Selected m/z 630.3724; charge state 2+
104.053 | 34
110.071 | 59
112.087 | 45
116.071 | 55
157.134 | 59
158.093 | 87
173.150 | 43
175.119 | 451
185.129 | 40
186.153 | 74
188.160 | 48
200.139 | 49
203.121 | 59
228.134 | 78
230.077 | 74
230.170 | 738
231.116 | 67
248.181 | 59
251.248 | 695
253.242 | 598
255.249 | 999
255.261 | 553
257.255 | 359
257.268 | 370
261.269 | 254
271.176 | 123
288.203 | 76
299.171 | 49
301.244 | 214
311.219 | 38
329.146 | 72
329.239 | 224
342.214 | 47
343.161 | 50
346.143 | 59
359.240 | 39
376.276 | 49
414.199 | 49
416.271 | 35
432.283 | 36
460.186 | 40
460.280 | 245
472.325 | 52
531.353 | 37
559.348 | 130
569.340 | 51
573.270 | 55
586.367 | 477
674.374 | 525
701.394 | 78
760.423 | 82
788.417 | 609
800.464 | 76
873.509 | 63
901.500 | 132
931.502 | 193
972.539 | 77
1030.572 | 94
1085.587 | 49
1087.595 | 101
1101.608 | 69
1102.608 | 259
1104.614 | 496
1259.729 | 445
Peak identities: 104.053: Imm-M, 112.087: Imm-R-NH3, 158.093: y1-NH3, 175.119: y1, 230.170: intact tag, 271.176: y2-NH3, 288.203: y2, 299.171: int(NLA), 301.244: a1, 329.146: int(VDN), 329.239: b1, 342.214: y3-NH3, 343.161: int(DNL), 346.143: int(MVD), 359.240: y3, 414.199: int(DNLA), 432.283: a2, 460.186: int(MVDN), 460.280: b2, 472.325: y4, 531.353: a3, 559.348: b3, 569.340: y5-NH3, 586.367: y5, 674.374: b4, 701.394: y6, 760.423: a5, 788.417: b5, 800.464: y7, 873.509: a6, 901.500: b6, 931.502: y8, 972.539: b7, 1259.729: precursor
Peptide: (tmt)-VMVDNLALR
Confidence: 99%
Error: +2.5 ppm
Matched intensity: 49%
Source protein: Enoyl-CoA hydratase domain-containing protein 3, mitochondrial (A0A3Q2DQE2)
Species: Cyprinodon variegatus
Observed mass: 1258.730 Da
Order not shown by the fragments: none

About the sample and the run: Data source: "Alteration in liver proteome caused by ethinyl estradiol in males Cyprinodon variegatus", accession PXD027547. The sample was taken from Cyprinodon variegatus. Peptides were generated by digestion with trypsin. The measurements were made on LTQ Orbitrap Elite.